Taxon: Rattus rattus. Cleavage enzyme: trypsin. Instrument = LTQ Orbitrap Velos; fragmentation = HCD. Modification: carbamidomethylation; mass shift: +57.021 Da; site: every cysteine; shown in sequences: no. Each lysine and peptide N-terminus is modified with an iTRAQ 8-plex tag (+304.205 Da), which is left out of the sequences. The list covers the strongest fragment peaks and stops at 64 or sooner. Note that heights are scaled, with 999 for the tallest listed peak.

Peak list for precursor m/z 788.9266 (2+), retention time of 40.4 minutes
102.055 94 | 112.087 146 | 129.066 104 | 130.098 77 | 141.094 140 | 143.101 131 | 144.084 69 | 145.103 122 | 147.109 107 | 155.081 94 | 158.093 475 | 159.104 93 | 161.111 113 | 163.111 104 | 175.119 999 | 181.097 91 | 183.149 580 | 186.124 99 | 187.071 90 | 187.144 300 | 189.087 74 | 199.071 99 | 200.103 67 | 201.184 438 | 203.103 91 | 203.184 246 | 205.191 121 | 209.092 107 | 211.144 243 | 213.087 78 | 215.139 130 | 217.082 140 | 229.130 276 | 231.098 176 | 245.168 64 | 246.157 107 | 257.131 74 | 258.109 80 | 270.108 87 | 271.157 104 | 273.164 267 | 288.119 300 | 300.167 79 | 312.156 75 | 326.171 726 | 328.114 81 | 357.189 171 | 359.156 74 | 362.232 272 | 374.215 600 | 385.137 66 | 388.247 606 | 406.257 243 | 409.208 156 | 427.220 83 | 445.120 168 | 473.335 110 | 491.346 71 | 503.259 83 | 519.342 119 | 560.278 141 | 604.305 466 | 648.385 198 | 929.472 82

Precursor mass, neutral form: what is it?
A neutral mass of 1575.839 Da follows from (m/z − 1.00728) × 2.

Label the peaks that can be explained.
y1: 175.119
y2: 246.157
y4: 374.215
y5: 503.259
y6: 604.305
y9: 929.472
b1: 406.257
b2: 519.342
b3: 648.385
y1-NH3: 158.093
y2-NH3: 229.130
y3-NH3: 300.167
y4-NH3: 357.189
a2: 491.346
GAA internal: 200.103
EGA internal: 258.109
TEG-H2O internal: 270.108
TEG internal: 288.119
PLD internal: 326.171
TEGA internal: 359.156
PLDT internal: 427.220
Imm-E: 102.055
Imm-R-NH3: 112.087

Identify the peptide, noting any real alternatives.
{"TLEPLDTEGAAR": "99%"}

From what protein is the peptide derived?
Histone deacetylase 7 (Hdac7, Q99P96, Rattus norvegicus), residues 125 to 136.

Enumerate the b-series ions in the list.
b1, b2 and b3.